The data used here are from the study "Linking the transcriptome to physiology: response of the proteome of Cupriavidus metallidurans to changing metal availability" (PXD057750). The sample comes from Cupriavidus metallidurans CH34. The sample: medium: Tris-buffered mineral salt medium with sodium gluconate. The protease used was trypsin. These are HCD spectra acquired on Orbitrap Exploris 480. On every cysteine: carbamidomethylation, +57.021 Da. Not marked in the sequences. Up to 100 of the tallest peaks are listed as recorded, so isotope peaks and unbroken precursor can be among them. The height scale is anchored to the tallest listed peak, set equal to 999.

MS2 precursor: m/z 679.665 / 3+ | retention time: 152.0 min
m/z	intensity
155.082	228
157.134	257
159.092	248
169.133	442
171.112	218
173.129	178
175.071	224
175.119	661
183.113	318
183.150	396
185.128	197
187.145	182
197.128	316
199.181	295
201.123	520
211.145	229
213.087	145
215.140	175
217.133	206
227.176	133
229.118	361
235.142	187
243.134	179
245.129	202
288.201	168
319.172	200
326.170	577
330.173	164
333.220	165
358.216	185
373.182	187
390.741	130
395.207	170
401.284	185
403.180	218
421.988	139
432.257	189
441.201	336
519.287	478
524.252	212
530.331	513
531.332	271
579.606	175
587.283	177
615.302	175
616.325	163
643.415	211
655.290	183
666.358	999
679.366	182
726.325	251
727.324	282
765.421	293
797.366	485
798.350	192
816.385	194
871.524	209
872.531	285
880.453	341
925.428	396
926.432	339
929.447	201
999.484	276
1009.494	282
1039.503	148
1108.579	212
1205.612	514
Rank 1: VTEIDPICALQAAMEGYR (99%)
Chemical formula: C87H141N23O29S2 | Calculated mass: 2035.9707 Da | Explained intensity: 26% | Backbone bonds with an ion: 10 of 17 | Protein: Adenosylhomocysteinase (ahcY, Q1LS20) | Position in protein: 281-298 | Species: Cupriavidus metallidurans | Specificity: one end was not made by the enzyme | Residues whose order the peaks leave open: V1-T2, I4-A9, G16-Y17
Peak labels: 173.129 [a2], 175.119 [y1], 183.113 [b2-H2O], 201.123 [b2], 326.170 [internal IDP], 330.173 [b3], 395.207 [y3], 524.252 [y4], 655.290 [y5], 726.325 [y6], 797.366 [y7], 925.428 [y8], 926.432 [y8 13C], 999.484 [b9]